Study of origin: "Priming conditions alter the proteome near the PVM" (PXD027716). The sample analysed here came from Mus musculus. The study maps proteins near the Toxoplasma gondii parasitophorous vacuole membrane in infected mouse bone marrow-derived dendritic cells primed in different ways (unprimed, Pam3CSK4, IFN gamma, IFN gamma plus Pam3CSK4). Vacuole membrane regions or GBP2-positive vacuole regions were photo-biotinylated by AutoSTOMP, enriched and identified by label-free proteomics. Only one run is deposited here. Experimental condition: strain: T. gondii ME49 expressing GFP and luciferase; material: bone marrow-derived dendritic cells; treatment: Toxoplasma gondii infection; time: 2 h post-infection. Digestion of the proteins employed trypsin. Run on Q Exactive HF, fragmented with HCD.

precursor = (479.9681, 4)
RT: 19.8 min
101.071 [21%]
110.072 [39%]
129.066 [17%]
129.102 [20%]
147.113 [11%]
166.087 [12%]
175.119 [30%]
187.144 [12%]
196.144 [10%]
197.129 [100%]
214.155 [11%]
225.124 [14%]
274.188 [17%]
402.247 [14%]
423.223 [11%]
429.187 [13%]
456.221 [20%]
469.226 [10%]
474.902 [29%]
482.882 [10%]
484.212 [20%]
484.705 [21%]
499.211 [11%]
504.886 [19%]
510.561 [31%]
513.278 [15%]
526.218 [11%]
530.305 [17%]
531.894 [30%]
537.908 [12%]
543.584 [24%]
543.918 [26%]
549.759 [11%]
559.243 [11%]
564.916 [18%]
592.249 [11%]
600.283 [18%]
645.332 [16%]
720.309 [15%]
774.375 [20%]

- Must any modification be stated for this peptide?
  Yes, it is modified: cyclisation to pyroglutamate on the N-terminus, oxidation on M4 and oxidation on M7.

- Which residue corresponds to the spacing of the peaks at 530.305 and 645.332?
  That is a gap of 115.027, so it matches aspartate (D) (residue mass 115.027).

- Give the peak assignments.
  175.119: y1 +R
274.188: y2 +V
402.247: y3 +Q
530.305: y4 +Q
645.332: y5 +D
774.375: y6 +E
456.221: y7 2+ +H
482.882: y11 3+
531.894: y12 3+ +M(+15.99)
564.916: y13 3+ +V
225.124: b2 +(-17.03)-QL
513.278: y4-NH3
197.129: a2
101.071: imm(Q)
110.072: imm(H)

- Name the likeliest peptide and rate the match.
  #1 (-17.03)-QLVM(+15.99)NHM(+15.99)HHEDQQVR 99%